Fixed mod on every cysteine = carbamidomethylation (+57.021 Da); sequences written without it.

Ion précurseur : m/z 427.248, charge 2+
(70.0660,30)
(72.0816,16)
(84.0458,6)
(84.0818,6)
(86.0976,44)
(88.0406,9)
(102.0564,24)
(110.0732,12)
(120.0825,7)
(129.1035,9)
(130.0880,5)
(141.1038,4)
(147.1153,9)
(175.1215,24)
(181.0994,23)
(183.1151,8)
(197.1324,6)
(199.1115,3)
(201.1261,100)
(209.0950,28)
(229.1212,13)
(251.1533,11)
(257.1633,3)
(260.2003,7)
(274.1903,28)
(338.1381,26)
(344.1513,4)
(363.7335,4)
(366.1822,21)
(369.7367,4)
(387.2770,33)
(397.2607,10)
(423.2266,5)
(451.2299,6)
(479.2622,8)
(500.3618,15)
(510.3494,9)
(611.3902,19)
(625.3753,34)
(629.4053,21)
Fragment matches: y1 = 147.1153, y2 = 260.2003, y3 = 397.2607, y4 = 510.3494, y5 = 625.3753, y6 2+ = 369.7367, b2 = 229.1212, b3 = 344.1513, y1-H2O = 129.1035, y1-NH3 = 130.0880, a1 = 88.0406, a2 = 201.1261, internal DLH = 366.1822, K-NH3 immonium = 84.0818, L/I immonium = 86.0976, H immonium = 110.0732
Peptide call: DLDLHLK
Reliability: 98%
Runners-up: none in contention
Modified residues: none
Backbone bonds with an ion: 6 of 6
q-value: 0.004
Protein: Neuroblast differentiation-associated protein AHNAK (AHNAK, Q09666)

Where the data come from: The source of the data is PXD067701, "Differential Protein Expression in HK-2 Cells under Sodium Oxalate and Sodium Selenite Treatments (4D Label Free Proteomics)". The sample is from Homo sapiens. Urea lysis, FASP trypsin digestion; nanoLC (EASY nLC 1200, 30 cm C18, 150 min gradient) on Q Exactive HF-X, data-dependent acquisition, HCD top 60. The sample: strain: HK-2; material: cells. The peptides come from proteins digested with trypsin. Fragmentation mode: HCD.